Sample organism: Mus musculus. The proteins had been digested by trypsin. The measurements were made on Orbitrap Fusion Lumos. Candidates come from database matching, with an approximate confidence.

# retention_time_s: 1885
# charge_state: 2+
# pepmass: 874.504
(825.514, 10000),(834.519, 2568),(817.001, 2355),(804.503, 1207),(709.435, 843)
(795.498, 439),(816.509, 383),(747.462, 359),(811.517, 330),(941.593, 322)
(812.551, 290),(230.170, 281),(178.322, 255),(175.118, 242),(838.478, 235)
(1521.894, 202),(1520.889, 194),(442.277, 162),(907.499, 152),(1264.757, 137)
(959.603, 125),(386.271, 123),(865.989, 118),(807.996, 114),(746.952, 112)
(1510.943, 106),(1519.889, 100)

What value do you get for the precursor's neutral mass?
Applying (m/z − 1.00728) × 2 yields 1746.993 Da.

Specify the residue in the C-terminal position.
R, that is, arginine.

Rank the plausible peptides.
[TMT6plex]-RK[TMT6plex]S[Phospho]EPAVGPLR
Confidence: high, 99%
Other possibilities: none

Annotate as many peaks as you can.
prec-H3PO4 2+ at 825.514, y7 at 709.435, b4-H3PO4 at 941.593, b3-H3PO4 at 812.551, cleaved tag at 230.170, y1 at 175.118, y8 at 838.478, y4 at 442.277, y9-H3PO4 at 907.499, y10-H3PO4 at 1264.757, b1 at 386.271, prec-NH3 2+ at 865.989